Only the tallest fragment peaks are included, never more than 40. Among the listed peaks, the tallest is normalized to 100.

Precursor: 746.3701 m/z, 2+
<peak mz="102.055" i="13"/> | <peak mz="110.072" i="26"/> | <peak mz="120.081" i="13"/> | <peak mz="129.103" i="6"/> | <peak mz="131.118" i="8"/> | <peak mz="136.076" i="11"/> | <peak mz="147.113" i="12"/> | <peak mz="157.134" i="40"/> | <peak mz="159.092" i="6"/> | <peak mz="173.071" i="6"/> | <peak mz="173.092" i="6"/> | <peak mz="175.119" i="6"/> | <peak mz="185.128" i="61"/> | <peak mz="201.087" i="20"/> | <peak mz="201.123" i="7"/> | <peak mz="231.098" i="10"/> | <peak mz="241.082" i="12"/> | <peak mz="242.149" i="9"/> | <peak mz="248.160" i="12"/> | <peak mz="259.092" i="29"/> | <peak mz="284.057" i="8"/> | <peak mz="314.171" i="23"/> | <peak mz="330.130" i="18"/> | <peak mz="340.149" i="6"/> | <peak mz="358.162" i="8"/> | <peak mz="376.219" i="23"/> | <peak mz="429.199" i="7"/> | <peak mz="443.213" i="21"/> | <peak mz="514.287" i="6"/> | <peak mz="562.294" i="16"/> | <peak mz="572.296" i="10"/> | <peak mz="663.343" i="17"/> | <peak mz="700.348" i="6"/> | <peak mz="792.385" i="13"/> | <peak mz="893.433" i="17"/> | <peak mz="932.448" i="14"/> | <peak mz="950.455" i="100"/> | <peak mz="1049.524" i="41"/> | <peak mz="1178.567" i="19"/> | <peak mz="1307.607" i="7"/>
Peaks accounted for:
mz,ion
147.113,y1 +K
248.160,y2 +T
376.219,y4 +GA
562.294,y5 +W
663.343,y6 +T
792.385,y7 +E
893.433,y8 +T
950.455,y9 +G
1049.524,y10 +V
1178.567,y11 +E
1307.607,y12 +E
185.128,b2 +LA
314.171,b3 +E
443.213,b4 +E
700.348,b7 +VGT
129.103,y1-H2O
932.448,y9-H2O
157.134,a2
173.092,int(AT)
201.087,int(AE)
231.098,int(TE)
241.082,int(EE-H2O)
259.092,int(EE)
330.130,int(AEE)
340.149,int(EEV-H2O)
358.162,int(EEV)
429.199,int(AEEV)
102.055,E immonium
159.092,W immonium
Candidate peptides:
1. LAEEVGTETWGATK: secure, 99%
PTMs: none
Matched intensity: 84%
Cleavages seen: 11 of 13
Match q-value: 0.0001
Residues whose order the peaks leave open: L1-A2, G11-A12

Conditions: Species: Danio rerio. Sample conditions: material: larval heads. Peptides were produced with trypsin as the protease. For these measurements the instrument was Q Exactive. Charge deconvolution was applied to those fragments whose charge was readable.